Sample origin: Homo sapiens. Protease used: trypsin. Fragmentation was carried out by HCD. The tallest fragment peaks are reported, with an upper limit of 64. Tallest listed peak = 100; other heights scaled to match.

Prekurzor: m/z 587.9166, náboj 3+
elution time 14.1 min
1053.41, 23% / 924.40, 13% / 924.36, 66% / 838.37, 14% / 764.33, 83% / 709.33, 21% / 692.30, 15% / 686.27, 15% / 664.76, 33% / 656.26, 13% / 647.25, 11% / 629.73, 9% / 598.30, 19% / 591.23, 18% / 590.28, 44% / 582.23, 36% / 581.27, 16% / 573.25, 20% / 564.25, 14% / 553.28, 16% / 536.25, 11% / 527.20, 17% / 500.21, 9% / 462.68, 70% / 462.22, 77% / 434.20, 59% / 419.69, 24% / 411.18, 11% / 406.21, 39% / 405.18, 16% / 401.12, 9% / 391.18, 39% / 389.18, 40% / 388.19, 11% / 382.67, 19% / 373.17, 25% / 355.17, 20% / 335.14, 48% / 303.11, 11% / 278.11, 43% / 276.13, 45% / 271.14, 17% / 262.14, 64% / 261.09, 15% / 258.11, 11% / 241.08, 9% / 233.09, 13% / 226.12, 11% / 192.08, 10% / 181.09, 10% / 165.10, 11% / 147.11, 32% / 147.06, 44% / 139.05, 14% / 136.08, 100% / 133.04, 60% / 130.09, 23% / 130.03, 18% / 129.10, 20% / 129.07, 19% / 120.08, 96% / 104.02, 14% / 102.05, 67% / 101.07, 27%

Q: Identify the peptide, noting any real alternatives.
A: YNGVFQEC[Carbamidomethyl]C[Propionamide]QAEDK (confidence 90%)

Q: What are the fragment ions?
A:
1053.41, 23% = ? / 924.40, 13% = ? / 924.36, 66% = y7 / 838.37, 14% = b7 / 764.33, 83% = y6 / 709.33, 21% = b6 / 692.30, 15% = b6-NH3 / 686.27, 15% = ? / 664.76, 33% = y10(2+) / 656.26, 13% = y10-NH3(2+) / 647.25, 11% = ? / 629.73, 9% = ? / 598.30, 19% = ? / 591.23, 18% = y9(2+) / 590.28, 44% = y5 / 582.23, 36% = prec-NH3(3+) / 581.27, 16% = b5 / 573.25, 20% = y5-NH3 / 564.25, 14% = ? / 553.28, 16% = a5 / 536.25, 11% = ? / 527.20, 17% = y8(2+) / 500.21, 9% = ? / 462.68, 70% = y7(2+) / 462.22, 77% = y4 / 434.20, 59% = b4 / 419.69, 24% = ? / 411.18, 11% = ? / 406.21, 39% = a4 / 405.18, 16% = FQE internal / 401.12, 9% = ? / 391.18, 39% = y3 / 389.18, 40% = ? / 388.19, 11% = ? / 382.67, 19% = y6(2+) / 373.17, 25% = y3-H2O / 355.17, 20% = ? / 335.14, 48% = b3 / 303.11, 11% = C[Propionamide]Q internal / 278.11, 43% = b2 / 276.13, 45% = FQ internal / 271.14, 17% = NGV internal / 262.14, 64% = y2 / 261.09, 15% = b2-NH3 / 258.11, 11% = QE internal / 241.08, 9% = ? / 233.09, 13% = ? / 226.12, 11% = ? / 192.08, 10% = ? / 181.09, 10% = ? / 165.10, 11% = ? / 147.11, 32% = y1 / 147.06, 44% = ? / 139.05, 14% = ? / 136.08, 100% = immonium Y / 133.04, 60% = immonium C(cam) / 130.09, 23% = y1-NH3 / 130.03, 18% = ? / 129.10, 20% = y1-H2O / 129.07, 19% = ? / 120.08, 96% = immonium F / 104.02, 14% = ? / 102.05, 67% = immonium E / 101.07, 27% = immonium Q

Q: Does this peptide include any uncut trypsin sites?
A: No.